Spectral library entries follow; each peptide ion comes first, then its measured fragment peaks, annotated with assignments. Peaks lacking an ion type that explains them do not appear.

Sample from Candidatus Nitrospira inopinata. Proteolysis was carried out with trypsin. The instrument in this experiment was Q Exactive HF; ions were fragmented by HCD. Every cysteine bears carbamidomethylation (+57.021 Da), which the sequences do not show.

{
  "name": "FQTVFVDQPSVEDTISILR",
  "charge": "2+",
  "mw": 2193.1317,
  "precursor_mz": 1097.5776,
  "data": [[1919.025, 7, "y17"], [1817.977, 7, "y16"], [1718.900, 38, "y15"], [1571.831, 27, "y14"], [1472.763, 47, "y13"], [1357.738, 21, "y12"], [1340.712, 18, "y12-NH3"], [1229.677, 100, "y11"], [1132.623, 6, "y10"], [946.523, 10, "y8"], [817.482, 8, "y7"], [702.452, 19, "y6"], [605.310, 7, "b5-H2O"], [488.319, 7, "y4"], [458.241, 16, "b4-H2O"], [377.183, 16, "b3"], [359.172, 32, "b3-H2O"], [348.193, 8, "internal-TVF"], [330.183, 7, "internal-TVF-H2O"], [276.135, 29, "b2"], [247.145, 10, "internal-VF"], [219.150, 7, "internal-VF-CO"], [201.124, 11, "internal-TV"], [175.119, 21, "y1"]]
}
Conf.: 99%

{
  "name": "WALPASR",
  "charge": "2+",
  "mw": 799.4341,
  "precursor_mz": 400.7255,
  "data": [[614.363, 43, "y6"], [543.326, 41, "y5"], [430.242, 100, "y4"], [413.214, 12, "y4-NH3"], [258.124, 54, "b2"], [230.129, 46, "a2"], [215.625, 17, "y4++"], [207.113, 15, "y4-NH3++"], [175.119, 27, "y1"], [159.092, 58, "immonium W"], [86.097, 70, "immonium L/I"], [70.066, 20, "immonium P"]]
}
Conf.: 98%

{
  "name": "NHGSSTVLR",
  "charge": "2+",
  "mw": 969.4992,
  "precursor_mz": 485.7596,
  "data": [[719.406, 100, "y7"], [701.394, 6, "y7-H2O"], [662.384, 21, "y6"], [575.352, 9, "y5"], [488.320, 5, "y4"], [477.245, 35, "prec-NH3++"], [428.736, 48, "y8++"], [309.131, 5, "b3"], [292.104, 7, "b3-NH3"], [271.176, 6, "y2-NH3"], [252.110, 56, "b2"], [235.083, 58, "b2-NH3"], [224.115, 13, "a2"], [195.088, 6, "internal-HG"], [175.119, 43, "y1"], [158.093, 6, "y1-NH3"], [112.087, 6, "immonium R-NH3"], [110.072, 45, "immonium H"], [86.097, 7, "immonium L/I"], [72.082, 4, "immonium V"]]
}
Conf.: 99%

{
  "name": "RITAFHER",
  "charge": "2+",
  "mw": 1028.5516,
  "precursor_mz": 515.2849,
  "data": [[873.459, 23, "y7"], [855.448, 20, "b7"], [827.452, 11, "a7"], [760.377, 21, "y6"], [726.405, 14, "b6"], [698.410, 6, "a6"], [589.346, 21, "b5"], [572.319, 9, "b5-NH3"], [561.351, 6, "a5"], [506.771, 100, "prec-NH3++"], [506.280, 8, "prec-H2O++"], [428.228, 16, "b7++"], [363.706, 12, "b6++"], [175.119, 80, "y1"], [158.093, 7, "y1-NH3"], [157.109, 16, "y1-H2O"], [120.081, 13, "immonium F"], [112.088, 15, "immonium R-NH3"], [110.072, 48, "immonium H"], [86.097, 7, "immonium L/I"], [84.045, 6, "immonium E-H2O"]]
}
Conf.: 99%